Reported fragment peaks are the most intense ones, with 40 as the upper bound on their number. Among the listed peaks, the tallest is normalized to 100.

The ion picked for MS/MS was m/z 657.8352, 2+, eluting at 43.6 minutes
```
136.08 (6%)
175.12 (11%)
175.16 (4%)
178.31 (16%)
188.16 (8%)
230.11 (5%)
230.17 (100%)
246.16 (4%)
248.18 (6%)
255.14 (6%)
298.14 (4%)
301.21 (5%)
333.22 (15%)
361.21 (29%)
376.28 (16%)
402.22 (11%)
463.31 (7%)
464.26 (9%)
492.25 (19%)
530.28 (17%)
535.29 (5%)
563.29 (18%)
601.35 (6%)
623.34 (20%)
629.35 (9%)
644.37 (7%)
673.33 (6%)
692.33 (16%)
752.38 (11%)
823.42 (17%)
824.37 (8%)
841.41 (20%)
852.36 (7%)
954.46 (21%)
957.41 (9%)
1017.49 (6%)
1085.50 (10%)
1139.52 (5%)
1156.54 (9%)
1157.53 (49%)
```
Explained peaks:
ion	m/z
y1	376.28
y2	463.31
y3	623.34
y4	752.38
y5	823.42
y6	954.46
b1	361.21
b2	492.25
b3	563.29
b4	692.33
b5	852.36
a1	333.22
a2	464.26
a3	535.29
a5	824.37
whole tag	230.17
Peptide matches:
- [+229.1629]-MMAEC[+57.0215]SK[+229.1629] (confidence 99%)
Modifications: a TMT 6/10/11-plex tag on the N-terminus, carbamidomethylation on C5 and a TMT 6/10/11-plex tag on K7
Elemental formula: C48[13C]8H97N11[15N]2O16S3
Calculated mass: 1313.6547 Da
Mass error: +0.8 ppm
Share of listed intensity explained: 57%
Bonds covered: 6 of 6
Protein match: Carnitine O-palmitoyltransferase 2, mitochondrial (Cpt2, P52825)
Position in protein: 531-537
Neutral mass: 1313.656 Da
Specificity: one end was not made by the enzyme

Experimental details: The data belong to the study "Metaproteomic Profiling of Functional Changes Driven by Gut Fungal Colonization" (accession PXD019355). The origin of the sample is Mus musculus. Jejunal tissue lysed by bead-beating, trypsin digested, TMT 6-plex labelled, C18 nanoLC 120 min gradient, Orbitrap Fusion Lumos with MS2 and MS3 (SPS) acquisition. Recorded for this sample: material: jejunal tissue. Digestion was done with trypsin. Instrument: Orbitrap Fusion Lumos (fragmentation by HCD).